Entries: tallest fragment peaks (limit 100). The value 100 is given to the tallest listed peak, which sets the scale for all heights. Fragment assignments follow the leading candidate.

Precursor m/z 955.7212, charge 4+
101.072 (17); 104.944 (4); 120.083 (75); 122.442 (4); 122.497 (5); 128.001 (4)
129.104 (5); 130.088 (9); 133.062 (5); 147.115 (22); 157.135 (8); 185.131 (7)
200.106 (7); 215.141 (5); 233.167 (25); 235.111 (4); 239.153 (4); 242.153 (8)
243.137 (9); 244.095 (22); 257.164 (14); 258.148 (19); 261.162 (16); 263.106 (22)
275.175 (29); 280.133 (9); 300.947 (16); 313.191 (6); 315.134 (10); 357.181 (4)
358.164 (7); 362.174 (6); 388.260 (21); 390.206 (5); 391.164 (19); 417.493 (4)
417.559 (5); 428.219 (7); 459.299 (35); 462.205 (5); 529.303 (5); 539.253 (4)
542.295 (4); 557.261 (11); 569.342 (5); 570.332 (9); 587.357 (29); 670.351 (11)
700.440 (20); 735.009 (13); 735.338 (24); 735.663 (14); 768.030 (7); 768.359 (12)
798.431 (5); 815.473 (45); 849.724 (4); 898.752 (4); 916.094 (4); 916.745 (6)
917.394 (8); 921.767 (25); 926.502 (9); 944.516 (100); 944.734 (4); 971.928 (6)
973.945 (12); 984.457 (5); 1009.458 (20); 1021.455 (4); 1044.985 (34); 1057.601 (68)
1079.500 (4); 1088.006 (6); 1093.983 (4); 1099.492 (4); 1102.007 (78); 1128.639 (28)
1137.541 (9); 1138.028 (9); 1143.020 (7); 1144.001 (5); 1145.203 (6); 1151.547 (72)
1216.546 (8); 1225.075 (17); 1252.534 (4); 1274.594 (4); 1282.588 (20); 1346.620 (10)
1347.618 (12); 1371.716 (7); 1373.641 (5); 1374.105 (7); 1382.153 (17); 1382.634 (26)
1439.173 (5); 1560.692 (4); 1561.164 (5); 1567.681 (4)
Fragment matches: 147.115 y1 +K, 275.175 y2 +Q, 388.260 y3 +I, 459.299 y4 +A, 587.357 y5 +Q, 700.440 y6 +I, 815.473 y7 +D, 944.516 y8 +E, 1057.601 y9 +I, 529.303 y9²⁺, 1128.639 y10 +A, 1371.716 y12 +DQ, 261.162 b2 +FI, 390.206 b3 +E, 984.457 b8, 1099.492 b9 +D, 1567.681 b13, 917.394 b15²⁺ +HE, 973.945 b16²⁺ +L, 1009.458 b17²⁺ +A, 1044.985 b18²⁺ +A, 1102.007 b19²⁺ +N, 735.009 b19³⁺, 1151.547 b20²⁺ +V, 768.030 b20³⁺, 1225.075 b21²⁺ +F, 1282.588 b22²⁺ +D, 1346.620 b23²⁺ +Q, 1382.153 b24²⁺ +A, 921.767 b24³⁺, 1560.692 b27²⁺ +IED, 129.104 y1-H2O, 130.088 y1-NH3, 257.164 y2-H2O, 258.148 y2-NH3, 570.332 y5-NH3, 926.502 y8-H2O, 1143.020 b20-NH3²⁺, 1216.546 b21-NH3²⁺, 1373.641 b24-NH3²⁺, 233.167 a2, 157.135 LA-CO internal, 185.131 LA internal, 200.106 QA internal, 215.141 IE-CO internal, 235.111 YA internal, 242.153 IQ internal, 243.137 IE internal, 244.095 EN internal, 263.106 FD internal, 313.191 QAI internal, 315.134 DQA internal, 357.181 IEN internal, 358.164 IED internal, 362.174 VFD internal, 391.164 FDQ internal, 428.219 DQAI internal, 462.205 FDQA internal, 101.072 Imm-Q, 120.083 Imm-F, 735.338 b19³⁺ M+1, 768.359 b20³⁺ M+1
What it could be:
1) FIENDDIHDYAAYHELAANVFDQAIEDIQAIQK, 99%
Calculated monoisotopic mass: 3818.8064 Da; Observed mass: 3818.856 Da; Order taken from the database: F1-I2, N4-H8, Y10-Y13, H14-E15

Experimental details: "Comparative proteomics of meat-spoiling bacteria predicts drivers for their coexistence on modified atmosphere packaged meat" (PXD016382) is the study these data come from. The protease used was trypsin. Acquisition details: instrument Q Exactive HF-X, fragmentation HCD.